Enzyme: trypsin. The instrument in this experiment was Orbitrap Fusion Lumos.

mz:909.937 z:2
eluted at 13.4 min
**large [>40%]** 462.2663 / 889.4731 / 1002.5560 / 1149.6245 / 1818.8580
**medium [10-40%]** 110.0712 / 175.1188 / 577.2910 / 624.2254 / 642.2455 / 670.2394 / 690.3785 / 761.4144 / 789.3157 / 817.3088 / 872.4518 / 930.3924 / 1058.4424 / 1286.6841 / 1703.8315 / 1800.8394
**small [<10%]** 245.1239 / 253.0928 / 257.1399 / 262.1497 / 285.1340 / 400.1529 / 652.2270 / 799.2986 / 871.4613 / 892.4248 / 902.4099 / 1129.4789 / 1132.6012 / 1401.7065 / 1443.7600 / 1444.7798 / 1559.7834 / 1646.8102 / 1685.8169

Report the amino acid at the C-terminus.
R = arginine.

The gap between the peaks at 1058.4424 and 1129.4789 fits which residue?
A gap of 71.0365 fits alanine (A), residue mass 71.0371.

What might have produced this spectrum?
DGSGTDHFIQALDSLSR
Est. probability: 0.99

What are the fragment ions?
y1 = 175.1188; y2 = 262.1497; y4 = 462.2663; y5 = 577.2910; y6 = 690.3785; y7 = 761.4144; y8 = 889.4731; y9 = 1002.5560; y10 = 1149.6245; y11 = 1286.6841; y12 = 1401.7065; y14 = 1559.7834; y15 = 1646.8102; y16 = 1703.8315; b7 = 670.2394; b8 = 817.3088; b9 = 930.3924; b10 = 1058.4424; b11 = 1129.4789; y2-NH3 = 245.1239; y8-H2O = 871.4613; y8-NH3 = 872.4518; y10-NH3 = 1132.6012; y16-H2O = 1685.8169; b7-H2O = 652.2270; b8-H2O = 799.2986; a7 = 642.2455; a8 = 789.3157; precursor = 1818.8580; int DH = 253.0928; int HF-CO = 257.1399; int HF = 285.1340; imm(H) = 110.0712

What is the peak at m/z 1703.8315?
That peak, m/z 1703.8315, is y16: the last 16 residues (GSGTDHFIQALDSLSR), charge 1+.

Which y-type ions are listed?
y1, y2, y4, y5, y6, y7, y8, y9, y10, y11, y12, y14, y15 and y16.